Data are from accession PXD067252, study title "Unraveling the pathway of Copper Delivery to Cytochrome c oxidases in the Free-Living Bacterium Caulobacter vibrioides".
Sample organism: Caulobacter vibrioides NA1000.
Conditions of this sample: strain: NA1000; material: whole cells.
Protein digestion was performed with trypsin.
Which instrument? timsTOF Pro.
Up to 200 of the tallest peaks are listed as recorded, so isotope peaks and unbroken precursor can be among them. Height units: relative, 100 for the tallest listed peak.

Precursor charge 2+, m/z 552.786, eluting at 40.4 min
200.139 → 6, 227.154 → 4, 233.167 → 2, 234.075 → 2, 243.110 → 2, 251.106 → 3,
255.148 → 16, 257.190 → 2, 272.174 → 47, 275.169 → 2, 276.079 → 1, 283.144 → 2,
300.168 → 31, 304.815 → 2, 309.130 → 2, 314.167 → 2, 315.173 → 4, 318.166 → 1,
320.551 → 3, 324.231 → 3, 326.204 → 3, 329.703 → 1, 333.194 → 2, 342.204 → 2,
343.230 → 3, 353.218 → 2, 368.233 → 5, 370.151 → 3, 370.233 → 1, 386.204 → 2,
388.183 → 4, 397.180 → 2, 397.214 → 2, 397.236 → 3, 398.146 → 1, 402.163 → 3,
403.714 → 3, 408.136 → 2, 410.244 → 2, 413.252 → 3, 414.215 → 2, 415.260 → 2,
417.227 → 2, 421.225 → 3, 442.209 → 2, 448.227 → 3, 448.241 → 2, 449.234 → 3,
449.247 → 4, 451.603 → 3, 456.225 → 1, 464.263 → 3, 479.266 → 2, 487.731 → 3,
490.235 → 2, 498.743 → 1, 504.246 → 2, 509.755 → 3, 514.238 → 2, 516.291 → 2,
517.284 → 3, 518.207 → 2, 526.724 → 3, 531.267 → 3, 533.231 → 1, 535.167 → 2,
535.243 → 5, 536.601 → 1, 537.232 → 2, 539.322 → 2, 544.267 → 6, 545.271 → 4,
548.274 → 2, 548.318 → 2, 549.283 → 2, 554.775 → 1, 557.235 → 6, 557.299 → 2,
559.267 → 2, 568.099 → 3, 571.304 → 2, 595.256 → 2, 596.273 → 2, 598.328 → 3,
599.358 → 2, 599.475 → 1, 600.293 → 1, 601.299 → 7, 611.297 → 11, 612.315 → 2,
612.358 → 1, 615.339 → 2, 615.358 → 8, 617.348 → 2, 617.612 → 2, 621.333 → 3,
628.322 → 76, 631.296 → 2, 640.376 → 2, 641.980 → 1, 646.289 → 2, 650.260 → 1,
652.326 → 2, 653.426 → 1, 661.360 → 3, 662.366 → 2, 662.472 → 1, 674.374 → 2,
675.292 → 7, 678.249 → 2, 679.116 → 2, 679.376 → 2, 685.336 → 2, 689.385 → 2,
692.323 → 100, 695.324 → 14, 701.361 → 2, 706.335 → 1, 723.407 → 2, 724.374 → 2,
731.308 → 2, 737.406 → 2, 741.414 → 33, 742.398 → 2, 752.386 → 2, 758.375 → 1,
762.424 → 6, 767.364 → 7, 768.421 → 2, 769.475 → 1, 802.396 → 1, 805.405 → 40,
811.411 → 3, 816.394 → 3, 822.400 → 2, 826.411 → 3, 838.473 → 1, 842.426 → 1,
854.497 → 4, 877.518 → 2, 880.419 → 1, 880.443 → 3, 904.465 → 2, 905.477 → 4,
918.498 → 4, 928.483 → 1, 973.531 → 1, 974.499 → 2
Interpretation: WLIPM(+15.99)IC(+57.02)R (high, 85%)
PTMs: oxidation on M5 and carbamidomethylation on C7; Molecular formula: C50H81N13O11S2; Intensity explained: 46%; Cleavages seen: 5 of 7; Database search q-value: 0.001; Organism: Caulobacter vibrioides; Observed mass: 1103.557 Da; Residues whose order the peaks leave open: I6-R8
Peak labels: a2 272.174 | b2 300.168 | b3 413.252 | y3 448.227 | internal-PM(+15.99)IC(+57.02) 518.207 | y4-CH4SO 531.267 | prec-NH3(2+) 544.267 | y4 595.256 | y5-CH4SO 628.322 | y5-NH3 675.292 | y5 692.323 | y6 805.405 | y7 918.498
Probable co-eluting peptide: DLLFVVQGGR [z=2] - b3 342.204 | y5 516.291 | y6 615.358 | y7 762.424